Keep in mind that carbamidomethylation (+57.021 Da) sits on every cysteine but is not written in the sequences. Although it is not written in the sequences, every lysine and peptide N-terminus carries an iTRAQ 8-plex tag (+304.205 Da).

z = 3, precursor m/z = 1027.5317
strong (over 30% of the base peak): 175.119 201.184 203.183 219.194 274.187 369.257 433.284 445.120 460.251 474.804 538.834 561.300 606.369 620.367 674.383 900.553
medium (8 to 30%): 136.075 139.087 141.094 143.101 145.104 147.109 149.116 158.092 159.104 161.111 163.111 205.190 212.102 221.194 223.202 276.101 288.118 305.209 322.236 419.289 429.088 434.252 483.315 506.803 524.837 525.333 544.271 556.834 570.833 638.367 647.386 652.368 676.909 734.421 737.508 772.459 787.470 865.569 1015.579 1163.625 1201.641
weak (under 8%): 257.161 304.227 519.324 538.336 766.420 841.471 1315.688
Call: KQM(ox)QYLDSM(ox)NGEDLLLTGEVR
Conf.: near certain, 99%
Could also be: none
PTMs: oxidation on M3 and oxidation on M9
Mass error: -1.5 ppm
Explained intensity: 40%
Bond coverage: 16 of 20
Peak identities:
ion	m/z
immonium Y	136.075
y1-NH3	158.092
y1	175.119
y2-NH3	257.161
y2	274.187
internal TGE	288.118
intact tag	305.209
b1++	369.257
b2++	433.284
y4	460.251
b3++	506.803
y5-NH3	544.271
y5	561.300
b4++	570.833
b5++	652.368
y6	674.383
b1	737.508
b7++	766.420
y7	787.470
b2	865.569
y8	900.553
y9	1015.579
y11	1201.641
y12	1315.688

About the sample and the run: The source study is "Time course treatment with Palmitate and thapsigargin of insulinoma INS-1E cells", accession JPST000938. Sample source (organism): Rattus rattus. Experimental condition: material: INS-1E insulinoma cells; strain: INS-1E. Enzyme: trypsin. These are HCD spectra acquired on LTQ Orbitrap Velos.